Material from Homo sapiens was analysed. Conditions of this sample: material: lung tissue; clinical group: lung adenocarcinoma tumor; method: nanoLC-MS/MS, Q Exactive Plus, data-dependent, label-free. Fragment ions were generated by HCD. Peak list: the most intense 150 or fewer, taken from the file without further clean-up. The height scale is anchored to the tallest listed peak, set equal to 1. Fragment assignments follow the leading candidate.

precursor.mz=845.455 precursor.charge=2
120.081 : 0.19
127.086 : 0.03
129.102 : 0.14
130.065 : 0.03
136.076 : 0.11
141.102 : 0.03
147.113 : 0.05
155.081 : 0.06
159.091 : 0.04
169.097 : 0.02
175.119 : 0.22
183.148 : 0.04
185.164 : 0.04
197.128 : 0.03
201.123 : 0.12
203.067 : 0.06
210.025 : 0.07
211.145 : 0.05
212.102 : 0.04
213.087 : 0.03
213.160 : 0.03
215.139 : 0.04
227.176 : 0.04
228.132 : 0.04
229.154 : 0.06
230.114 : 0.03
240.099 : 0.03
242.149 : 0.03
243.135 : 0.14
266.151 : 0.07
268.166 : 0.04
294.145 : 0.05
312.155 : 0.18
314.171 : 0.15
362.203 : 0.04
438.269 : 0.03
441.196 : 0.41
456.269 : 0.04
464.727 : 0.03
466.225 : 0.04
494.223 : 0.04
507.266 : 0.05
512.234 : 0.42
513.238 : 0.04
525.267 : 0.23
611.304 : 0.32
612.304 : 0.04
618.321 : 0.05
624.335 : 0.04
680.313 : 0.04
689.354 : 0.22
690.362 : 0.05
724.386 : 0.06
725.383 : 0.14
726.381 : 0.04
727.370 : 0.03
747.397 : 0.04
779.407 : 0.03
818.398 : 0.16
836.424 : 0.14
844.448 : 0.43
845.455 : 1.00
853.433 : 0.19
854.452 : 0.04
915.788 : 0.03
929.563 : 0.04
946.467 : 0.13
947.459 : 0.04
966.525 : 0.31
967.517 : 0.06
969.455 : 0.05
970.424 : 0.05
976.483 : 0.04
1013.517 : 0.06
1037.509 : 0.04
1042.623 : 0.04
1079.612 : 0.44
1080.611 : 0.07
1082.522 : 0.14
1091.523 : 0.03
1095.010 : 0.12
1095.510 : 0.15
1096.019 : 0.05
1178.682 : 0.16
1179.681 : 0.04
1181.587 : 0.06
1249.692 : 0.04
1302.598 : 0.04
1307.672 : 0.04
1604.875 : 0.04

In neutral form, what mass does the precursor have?
Mass (neutral) 1688.895 Da, computed as (m/z − 1.00728) × 2.

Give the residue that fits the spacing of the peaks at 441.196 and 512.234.
The two peaks differ by 71.038; this matches alanine (A), residue mass 71.037.

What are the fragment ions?
y1 147.11 | y3 362.20 | y4 525.27 | y5 624.34 | y6 725.38 | y7 853.43 | y8 966.53 | y9 1079.61 | y10 1178.68 | b3 312.16 | b4 441.20 | b5 512.23 | b6 611.30 | b7 724.39 | y1-H2O 129.10 | b3-H2O 294.15 | b5-H2O 494.22 | prec++ 845.46 | internal-VL-CO 185.16 | internal-SL 201.12 | internal-QT-H2O 212.10 | internal-VL 213.16 | internal-LE-CO 215.14 | internal-LI 227.18 | internal-QT 230.11 | internal-IQ 242.15 | internal-LE 243.14 | internal-LEA 314.17 | Y immonium 136.08 | b5 isotope 513.24 | b6 isotope 612.30 | y6 isotope 726.38 | y9 isotope 1080.61 | y10 isotope 1179.68

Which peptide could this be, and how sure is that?
#1 [-17.0265]-QSLEAVLIQTVYNTK [0.99]

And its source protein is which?
Basement membrane-specific heparan sulfate proteoglycan core protein (HSPG2, P98160), residues 687 to 701.

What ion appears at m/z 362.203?
The identity of the m/z 362.203 peak is y3: the last 3 residues (NTK), charge 1+.

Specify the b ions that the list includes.
b3, b4, b5, b6 and b7.

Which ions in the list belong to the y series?
y1, y3, y4, y5, y6, y7, y8, y9 and y10.